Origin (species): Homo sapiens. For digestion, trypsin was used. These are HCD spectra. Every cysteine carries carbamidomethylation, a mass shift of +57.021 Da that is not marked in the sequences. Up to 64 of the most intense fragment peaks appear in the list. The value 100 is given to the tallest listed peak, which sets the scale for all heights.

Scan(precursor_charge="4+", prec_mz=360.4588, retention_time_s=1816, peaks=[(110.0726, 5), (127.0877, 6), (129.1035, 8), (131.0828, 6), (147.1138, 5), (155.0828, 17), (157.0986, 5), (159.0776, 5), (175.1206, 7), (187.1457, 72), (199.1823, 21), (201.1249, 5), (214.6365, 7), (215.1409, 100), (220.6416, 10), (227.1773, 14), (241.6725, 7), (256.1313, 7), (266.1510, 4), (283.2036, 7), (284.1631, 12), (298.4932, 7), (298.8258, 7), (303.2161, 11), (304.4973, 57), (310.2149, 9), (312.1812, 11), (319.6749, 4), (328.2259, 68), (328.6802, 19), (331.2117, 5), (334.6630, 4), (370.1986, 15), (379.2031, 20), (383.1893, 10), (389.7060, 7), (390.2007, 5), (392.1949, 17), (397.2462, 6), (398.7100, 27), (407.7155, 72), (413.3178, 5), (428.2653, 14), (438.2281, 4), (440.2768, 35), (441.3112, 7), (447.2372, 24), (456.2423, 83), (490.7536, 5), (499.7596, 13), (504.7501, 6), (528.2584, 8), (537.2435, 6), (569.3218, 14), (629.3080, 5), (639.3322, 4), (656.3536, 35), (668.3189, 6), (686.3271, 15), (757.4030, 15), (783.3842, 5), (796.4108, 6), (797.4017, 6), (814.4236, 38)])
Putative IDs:
1. TLLLSPGTSEHRK	99%
Error: +8.4 ppm
Source protein: Leucine-rich repeat-containing protein 36 (LRRC36, Q1X8D7)
Position in protein: 449-461
Fragment matches:
ion	m/z
immonium H	110.0726
PG-CO internal	127.0877
y1-H2O+	129.1035
GT-CO internal	131.0828
y1+	147.1138
PG internal	155.0828
GT internal	159.0776
a2+	187.1457
LL-CO internal	199.1823
LS internal	201.1249
b2+	215.1409
y3++	220.6416
LL internal	227.1773
PGT internal	256.1313
y2+	303.2161
y8+++	304.4973
b3-H2O+	310.2149
y5-H2O++	319.6749
b3+	328.2259
y5++	328.6802
y6-H2O++	370.1986
y6++	379.2031
y7-H2O++	398.7100
y7++	407.7155
a4+	413.3178
y3+	440.2768
b4+	441.3112
y8-H2O++	447.2372
y8++	456.2423
y9-H2O++	490.7536
y9++	499.7596
y4+	569.3218
y5-NH3+	639.3322
y5+	656.3536
y6+	757.4030
y7-H2O+	796.4108
y7-NH3+	797.4017
y7+	814.4236